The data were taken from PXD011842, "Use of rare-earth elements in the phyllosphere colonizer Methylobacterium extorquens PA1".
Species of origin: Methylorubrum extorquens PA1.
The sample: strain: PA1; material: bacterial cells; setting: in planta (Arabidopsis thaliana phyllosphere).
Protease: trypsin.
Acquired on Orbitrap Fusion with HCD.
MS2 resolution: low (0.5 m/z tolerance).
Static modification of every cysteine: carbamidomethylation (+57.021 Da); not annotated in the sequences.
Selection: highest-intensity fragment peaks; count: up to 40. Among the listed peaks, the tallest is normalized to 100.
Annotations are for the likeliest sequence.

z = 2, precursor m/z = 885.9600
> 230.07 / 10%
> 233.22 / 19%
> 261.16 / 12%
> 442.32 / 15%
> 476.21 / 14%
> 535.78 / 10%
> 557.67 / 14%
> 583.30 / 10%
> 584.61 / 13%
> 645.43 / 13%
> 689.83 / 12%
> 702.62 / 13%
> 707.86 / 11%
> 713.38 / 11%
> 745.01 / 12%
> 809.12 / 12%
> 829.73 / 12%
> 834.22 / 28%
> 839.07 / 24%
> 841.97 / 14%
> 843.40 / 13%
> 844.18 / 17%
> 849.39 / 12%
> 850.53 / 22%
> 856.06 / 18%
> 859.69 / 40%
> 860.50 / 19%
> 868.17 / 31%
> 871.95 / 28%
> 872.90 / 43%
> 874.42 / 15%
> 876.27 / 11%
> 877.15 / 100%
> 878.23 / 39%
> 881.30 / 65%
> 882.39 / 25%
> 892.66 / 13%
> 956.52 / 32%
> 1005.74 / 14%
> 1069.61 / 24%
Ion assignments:
m/z 476.21: y4
m/z 956.52: y8
m/z 1069.61: y9
m/z 829.73: y14^2+
m/z 261.16: b2
m/z 702.62: b6
m/z 233.22: a2
m/z 877.15: p-H2O^2+
Top candidate: IFLDNVLGM[Oxidation]EFSTIR [confident]
Precursor mass error: +1.8 ppm; Matched intensity: 26%; Measured neutral mass: 1769.905 Da; Order not fixed by the main ion series: L3-V6, G8-F11, S12-R15